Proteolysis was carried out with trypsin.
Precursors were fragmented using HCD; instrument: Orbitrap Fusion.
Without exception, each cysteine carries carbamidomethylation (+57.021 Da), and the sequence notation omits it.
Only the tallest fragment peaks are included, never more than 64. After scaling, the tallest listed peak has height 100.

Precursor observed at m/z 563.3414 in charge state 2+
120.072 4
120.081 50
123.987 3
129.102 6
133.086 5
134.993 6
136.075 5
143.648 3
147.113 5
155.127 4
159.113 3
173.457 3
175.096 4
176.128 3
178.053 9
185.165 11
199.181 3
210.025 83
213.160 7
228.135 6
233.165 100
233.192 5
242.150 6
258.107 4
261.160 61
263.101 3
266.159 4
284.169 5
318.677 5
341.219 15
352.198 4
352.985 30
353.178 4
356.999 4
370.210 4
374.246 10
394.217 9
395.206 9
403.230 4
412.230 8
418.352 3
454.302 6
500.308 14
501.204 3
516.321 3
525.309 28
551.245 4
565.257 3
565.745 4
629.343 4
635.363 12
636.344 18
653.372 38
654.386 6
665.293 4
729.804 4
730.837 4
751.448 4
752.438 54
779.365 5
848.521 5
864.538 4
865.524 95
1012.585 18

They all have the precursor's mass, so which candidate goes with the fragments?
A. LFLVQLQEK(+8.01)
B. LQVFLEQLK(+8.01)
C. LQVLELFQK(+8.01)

A
Matches among the b and y ions: 10 for A, 5 for B and 5 for C.

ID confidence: near certain
Peaks accounted for: [(155.127, "y1+ +K(+8.01)"), (284.169, "y2+ +E"), (412.230, "y3+ +Q"), (525.309, "y4+ +L"), (653.372, "y5+ +Q"), (752.438, "y6+ +V"), (865.524, "y7+ +L"), (1012.585, "y8+ +F"), (261.160, "b2+ +LF"), (374.246, "b3+ +L"), (266.159, "y2-H2O+"), (394.217, "y3-H2O+"), (395.206, "y3-NH3+"), (635.363, "y5-H2O+"), (636.344, "y5-NH3+"), (318.677, "y5-NH3++"), (233.165, "a2+"), (185.165, "internal LV-CO"), (213.160, "internal LV"), (228.135, "internal VQ"), (242.150, "internal QL"), (258.107, "internal QE"), (341.219, "internal LVQ"), (370.210, "internal QLQ"), (454.302, "internal LVQL"), (120.081, "immonium F")]